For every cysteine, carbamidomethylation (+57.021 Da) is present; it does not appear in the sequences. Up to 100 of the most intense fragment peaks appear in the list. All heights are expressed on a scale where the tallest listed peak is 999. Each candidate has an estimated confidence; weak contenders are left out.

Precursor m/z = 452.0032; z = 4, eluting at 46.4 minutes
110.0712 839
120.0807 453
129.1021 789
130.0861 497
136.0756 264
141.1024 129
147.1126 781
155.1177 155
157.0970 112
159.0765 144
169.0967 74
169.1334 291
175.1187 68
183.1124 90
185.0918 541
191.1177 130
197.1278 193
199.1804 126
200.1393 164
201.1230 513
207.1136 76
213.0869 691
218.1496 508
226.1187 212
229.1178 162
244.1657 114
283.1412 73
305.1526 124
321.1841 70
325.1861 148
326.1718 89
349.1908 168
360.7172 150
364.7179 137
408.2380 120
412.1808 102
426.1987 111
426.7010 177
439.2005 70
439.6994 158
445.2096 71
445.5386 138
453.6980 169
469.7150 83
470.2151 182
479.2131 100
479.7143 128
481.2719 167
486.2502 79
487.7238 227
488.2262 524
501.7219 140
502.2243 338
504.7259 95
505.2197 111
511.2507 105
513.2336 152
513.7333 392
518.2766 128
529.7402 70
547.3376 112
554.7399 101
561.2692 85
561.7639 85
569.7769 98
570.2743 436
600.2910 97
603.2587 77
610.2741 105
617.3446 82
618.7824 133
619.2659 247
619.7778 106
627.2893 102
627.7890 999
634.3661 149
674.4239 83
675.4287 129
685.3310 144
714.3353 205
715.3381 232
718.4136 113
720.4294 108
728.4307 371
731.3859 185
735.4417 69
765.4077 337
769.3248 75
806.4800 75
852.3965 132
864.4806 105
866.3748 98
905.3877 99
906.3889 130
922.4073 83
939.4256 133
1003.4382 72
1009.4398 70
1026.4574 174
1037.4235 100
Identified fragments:
y1: 147.1126
y4: 547.3376
y5: 634.3661
y6: 765.4077
y7: 864.4806
y8^2: 481.2719
y8^3: 321.1841
b4: 518.2766
b5: 617.3446
b6: 731.3859
y1-H2O: 129.1021
y1-NH3: 130.0861
F immonium: 120.0807
Peptide candidates:
1) IRTM(+15.99)VNLPVMSPFRK, probability 99%
PTMs: oxidation on M4
Error: -0.8 ppm
Share of listed intensity explained: 20%
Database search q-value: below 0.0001
Protein's organism: Mus musculus
Order not fixed by the main ion series: I1-M4, P12-R14

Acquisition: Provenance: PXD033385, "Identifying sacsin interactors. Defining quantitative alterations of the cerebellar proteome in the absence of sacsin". The study's record names Homo sapiens and Mus musculus. Recorded for this sample: strain: C57BL/6; material: cerebellum; genotype: wild type; extract: whole tissue lysate (8 M urea); method: Orbitrap Exploris 480. Proteins were cut into peptides with trypsin. For these spectra the fragmentation method was HCD.